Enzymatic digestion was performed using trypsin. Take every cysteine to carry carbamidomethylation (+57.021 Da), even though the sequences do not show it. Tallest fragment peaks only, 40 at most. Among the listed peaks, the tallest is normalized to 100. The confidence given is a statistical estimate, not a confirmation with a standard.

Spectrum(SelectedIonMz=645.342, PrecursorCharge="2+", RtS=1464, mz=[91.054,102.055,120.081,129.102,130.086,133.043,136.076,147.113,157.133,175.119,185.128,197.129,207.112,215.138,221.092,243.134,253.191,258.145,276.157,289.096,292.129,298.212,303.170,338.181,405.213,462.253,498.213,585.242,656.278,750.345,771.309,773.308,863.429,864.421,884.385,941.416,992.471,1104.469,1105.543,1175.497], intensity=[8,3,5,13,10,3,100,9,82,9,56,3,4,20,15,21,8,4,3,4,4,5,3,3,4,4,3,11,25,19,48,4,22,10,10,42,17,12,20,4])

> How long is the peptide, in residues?
11 residues long.

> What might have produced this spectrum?
AIIELCQSVEK, very strong, 99%

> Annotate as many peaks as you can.
147.113 y1 +K, 276.157 y2 +E, 462.253 y4 +SV, 750.345 y6 +CQ, 863.429 y7 +L, 992.471 y8 +E, 1105.543 y9 +I, 185.128 b2 +AI, 298.212 b3 +I, 129.102 y1-H2O, 130.086 y1-NH3, 258.145 y2-H2O, 157.133 a2, 102.055 E immonium, 133.043 C(cam) immonium

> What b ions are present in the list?
b2 and b3.

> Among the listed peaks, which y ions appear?
y1, y2, y4, y6, y7, y8 and y9.

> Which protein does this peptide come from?
Heme oxygenase HugZ (hugZ, O25087, Helicobacter pylori), residues 70 to 80.